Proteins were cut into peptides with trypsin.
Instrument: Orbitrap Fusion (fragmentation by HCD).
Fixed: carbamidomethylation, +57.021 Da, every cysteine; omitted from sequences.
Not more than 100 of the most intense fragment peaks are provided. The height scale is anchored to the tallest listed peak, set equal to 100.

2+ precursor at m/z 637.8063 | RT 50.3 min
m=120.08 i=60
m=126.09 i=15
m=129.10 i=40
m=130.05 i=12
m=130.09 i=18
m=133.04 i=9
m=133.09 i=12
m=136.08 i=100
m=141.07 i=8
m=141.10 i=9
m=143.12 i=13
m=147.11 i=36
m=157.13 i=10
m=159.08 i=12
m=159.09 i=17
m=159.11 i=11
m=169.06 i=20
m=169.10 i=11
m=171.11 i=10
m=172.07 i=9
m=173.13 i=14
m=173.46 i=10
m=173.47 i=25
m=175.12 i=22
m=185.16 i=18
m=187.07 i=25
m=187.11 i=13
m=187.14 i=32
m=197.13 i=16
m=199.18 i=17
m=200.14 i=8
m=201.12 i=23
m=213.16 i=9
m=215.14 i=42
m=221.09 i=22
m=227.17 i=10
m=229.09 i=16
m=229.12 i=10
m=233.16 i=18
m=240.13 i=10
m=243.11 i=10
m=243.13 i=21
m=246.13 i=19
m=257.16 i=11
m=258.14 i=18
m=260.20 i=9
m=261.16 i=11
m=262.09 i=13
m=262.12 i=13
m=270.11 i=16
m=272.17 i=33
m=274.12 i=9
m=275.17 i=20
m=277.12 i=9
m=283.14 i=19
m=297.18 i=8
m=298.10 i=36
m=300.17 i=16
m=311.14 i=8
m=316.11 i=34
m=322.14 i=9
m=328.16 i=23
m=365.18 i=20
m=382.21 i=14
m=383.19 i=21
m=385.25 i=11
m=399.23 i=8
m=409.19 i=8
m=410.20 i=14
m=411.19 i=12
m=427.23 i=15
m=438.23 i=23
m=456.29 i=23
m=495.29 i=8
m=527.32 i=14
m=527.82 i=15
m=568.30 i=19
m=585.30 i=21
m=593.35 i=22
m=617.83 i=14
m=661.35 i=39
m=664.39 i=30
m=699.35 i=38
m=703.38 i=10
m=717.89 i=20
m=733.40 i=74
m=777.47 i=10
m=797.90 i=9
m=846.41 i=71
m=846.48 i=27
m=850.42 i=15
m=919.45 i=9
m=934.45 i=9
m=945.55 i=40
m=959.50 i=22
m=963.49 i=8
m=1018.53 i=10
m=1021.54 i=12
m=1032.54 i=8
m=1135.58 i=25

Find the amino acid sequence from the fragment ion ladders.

Neutral mass 1273.598 Da (precursor m/z 637.8063, 2+).

y-ion series, C-terminus onward, starting at 19.018 (water plus a proton):
y1 147.11: +128.09 = K
y2 275.17: +128.06 = Q
y3 438.23: +163.06 = Y
y4 585.30: +147.07 = F
y5 699.35: +114.05 = N
y6 846.41: +147.06 = F
y7 959.50: +113.09 = L/I
Final y -> MH+: 315.11 = perhaps E + W (order unknown)

b series | from N-terminus | start H+ (1.007):
b? 187.07: +186.06 = perhaps W, or A + D, or E + G (order unknown)
b? 316.11: +129.04 = E

That gives {186.06}ELFNFYQK; these steps do not settle the rest. L is written for L/I.

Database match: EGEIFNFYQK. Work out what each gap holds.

186.06: EG, 186.064 by calculation
The whole peptide comes to 1273.598 Da, against 1273.598 measured.

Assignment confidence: 99%
Assigned peaks:
| m/z | ion |
|---|---|
| 147.11 | y1 +K |
| 275.17 | y2 +Q |
| 438.23 | y3 +Y |
| 585.30 | y4 +F |
| 699.35 | y5 +N |
| 846.41 | y6 +F |
| 959.50 | y7 +I |
| 187.07 | b2 +EG |
| 316.11 | b3 +E |
| 129.10 | y1-H2O |
| 130.09 | y1-NH3 |
| 257.16 | y2-H2O |
| 258.14 | y2-NH3 |
| 169.06 | b2-H2O |
| 298.10 | b3-H2O |
| 411.19 | b4-H2O |
| 159.08 | a2 |
| 409.19 | internal FNF |
| 120.08 | immonium F |
| 136.08 | immonium Y |